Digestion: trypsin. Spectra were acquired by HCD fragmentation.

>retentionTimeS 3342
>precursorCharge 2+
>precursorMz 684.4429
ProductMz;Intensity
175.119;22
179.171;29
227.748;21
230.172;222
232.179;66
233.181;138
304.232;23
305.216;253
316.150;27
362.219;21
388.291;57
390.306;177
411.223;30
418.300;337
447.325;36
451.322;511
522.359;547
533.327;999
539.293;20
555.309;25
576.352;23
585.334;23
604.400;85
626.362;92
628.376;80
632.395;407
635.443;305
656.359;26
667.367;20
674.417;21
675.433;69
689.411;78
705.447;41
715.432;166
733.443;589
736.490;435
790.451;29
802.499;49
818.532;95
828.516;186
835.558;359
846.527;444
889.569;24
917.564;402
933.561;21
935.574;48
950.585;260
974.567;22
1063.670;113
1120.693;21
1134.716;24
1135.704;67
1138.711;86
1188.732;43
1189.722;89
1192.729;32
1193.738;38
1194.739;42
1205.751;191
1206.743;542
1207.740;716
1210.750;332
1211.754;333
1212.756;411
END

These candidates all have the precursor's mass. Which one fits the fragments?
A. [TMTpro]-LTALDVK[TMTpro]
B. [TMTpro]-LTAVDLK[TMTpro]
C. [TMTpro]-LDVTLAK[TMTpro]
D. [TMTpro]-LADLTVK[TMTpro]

Chosen: C ([TMTpro]-LDVTLAK[TMTpro]). b and y ions matched: 4 for A, 4 for B, 12 for C and 4 for D.

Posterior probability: 0.99
What each peak is: 451.322 -> y1, 522.359 -> y2, 635.443 -> y3, 736.490 -> y4, 835.558 -> y5, 950.585 -> y6, 418.300 -> b1, 533.327 -> b2, 632.395 -> b3, 733.443 -> b4, 846.527 -> b5, 917.564 -> b6, 818.532 -> y5-NH3, 933.561 -> y6-NH3, 715.432 -> b4-H2O, 828.516 -> b5-H2O, 390.306 -> a1, 604.400 -> a3, 705.447 -> a4, 889.569 -> a6, 675.433 -> prec-H2O 2+, 316.150 -> DVT internal, 305.216 -> intact tag